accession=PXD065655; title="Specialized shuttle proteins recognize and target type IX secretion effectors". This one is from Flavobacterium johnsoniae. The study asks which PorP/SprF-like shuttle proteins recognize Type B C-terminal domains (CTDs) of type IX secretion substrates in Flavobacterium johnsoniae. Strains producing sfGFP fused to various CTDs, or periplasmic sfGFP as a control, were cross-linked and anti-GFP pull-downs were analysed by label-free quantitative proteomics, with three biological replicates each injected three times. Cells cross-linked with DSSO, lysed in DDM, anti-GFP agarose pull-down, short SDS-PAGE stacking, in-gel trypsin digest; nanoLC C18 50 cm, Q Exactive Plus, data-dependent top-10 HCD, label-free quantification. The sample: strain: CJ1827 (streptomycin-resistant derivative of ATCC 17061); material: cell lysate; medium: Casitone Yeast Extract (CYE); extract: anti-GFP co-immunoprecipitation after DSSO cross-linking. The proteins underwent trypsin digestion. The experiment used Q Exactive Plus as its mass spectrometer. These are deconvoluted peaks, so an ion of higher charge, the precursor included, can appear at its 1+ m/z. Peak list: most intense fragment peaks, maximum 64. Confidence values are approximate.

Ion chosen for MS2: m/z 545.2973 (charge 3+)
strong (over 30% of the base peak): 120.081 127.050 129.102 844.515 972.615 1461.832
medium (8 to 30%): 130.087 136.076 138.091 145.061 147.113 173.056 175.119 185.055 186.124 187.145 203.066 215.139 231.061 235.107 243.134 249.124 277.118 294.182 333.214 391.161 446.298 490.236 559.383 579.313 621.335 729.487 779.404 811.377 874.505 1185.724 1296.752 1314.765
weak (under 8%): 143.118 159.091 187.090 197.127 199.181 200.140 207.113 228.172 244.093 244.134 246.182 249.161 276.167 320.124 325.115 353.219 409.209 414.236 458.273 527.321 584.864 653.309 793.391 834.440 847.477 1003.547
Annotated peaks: 120.081 [F immonium], 129.102 [y1-H2O], 130.087 [y1-NH3], 145.061 [a2], 147.113 [y1], 173.056 [b2], 215.139 [y4-NH3(2+)], 228.172 [y2-H2O], 244.093 [internal EN], 246.182 [y2], 249.124 [internal FE-CO], 277.118 [internal FE], 320.124 [b3], 333.214 [y3], 391.161 [internal FEN], 414.236 [internal KDGL], 446.298 [y4], 559.383 [y5], 729.487 [y7], 844.515 [y8], 972.615 [y9], 1185.724 [y11], 1296.752 [y12-H2O], 1314.765 [y12], 1461.832 [y13]
Top hit: GDFENVKDGLLISVK - high
Formula: C73H120N18O24
Calculated mass: 1632.8723 Da
Precursor mass error: -1.4 ppm
Bond coverage: 11 of 14
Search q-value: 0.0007
Protein match: T9SS sorting signal type C domain-containing protein (SAMN05444388_1341, A0A1M5WDX0)
Protein positions: 380-394
Organism: Flavobacterium johnsoniae
Neutral mass: 1632.870 Da
Specificity: one end was not made by the enzyme